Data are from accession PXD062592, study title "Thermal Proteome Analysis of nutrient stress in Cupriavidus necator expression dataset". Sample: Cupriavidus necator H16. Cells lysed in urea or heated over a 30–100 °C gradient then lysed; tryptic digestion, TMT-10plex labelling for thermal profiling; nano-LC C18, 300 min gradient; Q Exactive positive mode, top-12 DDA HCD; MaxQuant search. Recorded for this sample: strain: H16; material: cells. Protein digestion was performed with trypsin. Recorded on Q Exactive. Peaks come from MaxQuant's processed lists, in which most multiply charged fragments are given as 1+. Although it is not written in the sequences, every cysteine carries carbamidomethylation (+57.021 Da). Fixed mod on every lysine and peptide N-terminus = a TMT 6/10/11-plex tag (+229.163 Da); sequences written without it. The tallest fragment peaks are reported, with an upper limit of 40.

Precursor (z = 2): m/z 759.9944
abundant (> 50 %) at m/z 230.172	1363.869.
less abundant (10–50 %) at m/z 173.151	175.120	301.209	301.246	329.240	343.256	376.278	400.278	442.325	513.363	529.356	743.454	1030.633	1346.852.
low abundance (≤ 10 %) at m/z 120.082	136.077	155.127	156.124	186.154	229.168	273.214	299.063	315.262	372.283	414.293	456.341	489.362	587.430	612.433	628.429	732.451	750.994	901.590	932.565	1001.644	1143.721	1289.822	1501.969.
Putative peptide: KSLNEIK
Estimated confidence: 99%
Other possibilities: -
Calculated monoisotopic mass: 1517.9750 Da; Error: -0.5 ppm; Explained intensity: 34%; Backbone bonds with an ion: 5 of 6; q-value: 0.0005; Source protein: DNA-directed RNA polymerase subunit alpha (rpoA, Q0K645); Position in protein: 296-302; Neutral mass: 1517.974 Da; Order not shown by the fragments: S2-L3
Peaks accounted for:
intact tag: 230.172
y1+: 376.278
y2+: 489.362
b1+: 587.430
y4+: 732.451
parent-H2O++: 750.994
b4+: 901.590
y6+: 932.565
b5+: 1030.633
b6+: 1143.721